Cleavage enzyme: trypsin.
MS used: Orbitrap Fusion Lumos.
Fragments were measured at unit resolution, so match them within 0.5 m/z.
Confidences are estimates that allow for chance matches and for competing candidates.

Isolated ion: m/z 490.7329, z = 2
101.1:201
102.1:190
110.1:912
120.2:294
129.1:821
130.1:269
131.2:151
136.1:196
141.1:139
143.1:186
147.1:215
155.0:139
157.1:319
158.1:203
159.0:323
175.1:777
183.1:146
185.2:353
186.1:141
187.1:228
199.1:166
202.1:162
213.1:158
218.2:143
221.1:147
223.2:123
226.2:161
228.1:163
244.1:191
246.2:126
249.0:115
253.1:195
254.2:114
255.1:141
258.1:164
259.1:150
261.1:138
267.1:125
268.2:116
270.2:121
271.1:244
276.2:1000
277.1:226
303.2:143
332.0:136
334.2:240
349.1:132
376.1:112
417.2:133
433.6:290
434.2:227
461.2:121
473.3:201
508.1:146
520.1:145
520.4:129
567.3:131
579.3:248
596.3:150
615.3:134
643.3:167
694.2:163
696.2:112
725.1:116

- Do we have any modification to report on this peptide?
  Negative.

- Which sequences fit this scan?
  ASQDAFWR (0.98)

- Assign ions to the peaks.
  175.1 y1; 508.1 y3; 579.3 y4; 694.2 y5; 473.3 b5; 157.1 y1-H2O; 141.1 b2-H2O; 270.2 b3-NH3; 120.2 F immonium

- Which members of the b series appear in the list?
  b5.

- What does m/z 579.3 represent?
  The signal at m/z 579.3 is annotated y4: the last 4 residues (AFWR), charge 1+.

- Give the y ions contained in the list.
  y1, y3, y4 and y5.